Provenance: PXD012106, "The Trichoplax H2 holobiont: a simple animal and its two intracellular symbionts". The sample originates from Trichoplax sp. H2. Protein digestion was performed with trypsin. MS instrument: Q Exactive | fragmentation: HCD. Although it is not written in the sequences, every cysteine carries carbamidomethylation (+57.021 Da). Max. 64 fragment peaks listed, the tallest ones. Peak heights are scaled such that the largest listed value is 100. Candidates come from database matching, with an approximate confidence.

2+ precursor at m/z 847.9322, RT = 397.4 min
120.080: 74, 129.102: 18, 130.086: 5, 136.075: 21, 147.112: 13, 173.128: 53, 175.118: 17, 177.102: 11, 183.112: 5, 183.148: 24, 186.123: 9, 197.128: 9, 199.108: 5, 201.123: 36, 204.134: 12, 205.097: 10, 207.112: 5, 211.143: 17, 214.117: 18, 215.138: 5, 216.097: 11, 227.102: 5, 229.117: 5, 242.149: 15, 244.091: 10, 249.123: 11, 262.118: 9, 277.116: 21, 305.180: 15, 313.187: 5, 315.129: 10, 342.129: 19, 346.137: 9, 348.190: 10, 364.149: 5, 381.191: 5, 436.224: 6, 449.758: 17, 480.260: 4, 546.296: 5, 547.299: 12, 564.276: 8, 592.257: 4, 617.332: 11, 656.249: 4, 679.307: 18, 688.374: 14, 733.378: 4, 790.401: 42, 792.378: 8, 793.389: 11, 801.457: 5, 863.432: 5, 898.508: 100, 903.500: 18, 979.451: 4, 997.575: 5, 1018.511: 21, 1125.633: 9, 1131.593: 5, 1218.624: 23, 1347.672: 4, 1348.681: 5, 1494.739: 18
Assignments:
m/z 120.080: immonium F
m/z 173.128: a2
m/z 175.118: y1
m/z 183.112: b2-H2O
m/z 201.123: b2
m/z 346.137: internal-FES-H2O
m/z 348.190: b3
m/z 364.149: internal-FES
m/z 547.299: y4
m/z 733.378: y5
m/z 790.401: y6
m/z 792.378: b7
m/z 1018.511: y8
m/z 1131.593: y9
m/z 1218.624: y10
m/z 1347.672: y11
m/z 1348.681: y11 isotope
m/z 1494.739: y12
Possible peptides:
1. TVFESLDIGWQLMR	0.99
Modifications: none; Precursor error: +0.0 ppm; Matched intensity: 38%; Cleavages seen: 10 of 13; From protein: Vacuolar proton pump subunit B (TRIADDRAFT_32492, B3SAY3); Position in protein: 454-467
Likely co-fragmented peptide: GFGFVSFYDPEDAQDAIDQMTGK/3 at m/z 846.71, with y1 147.112, y2 204.134, b2 205.097, b3 262.118, y3 305.180, y4 436.224, y5 564.276, y6 679.307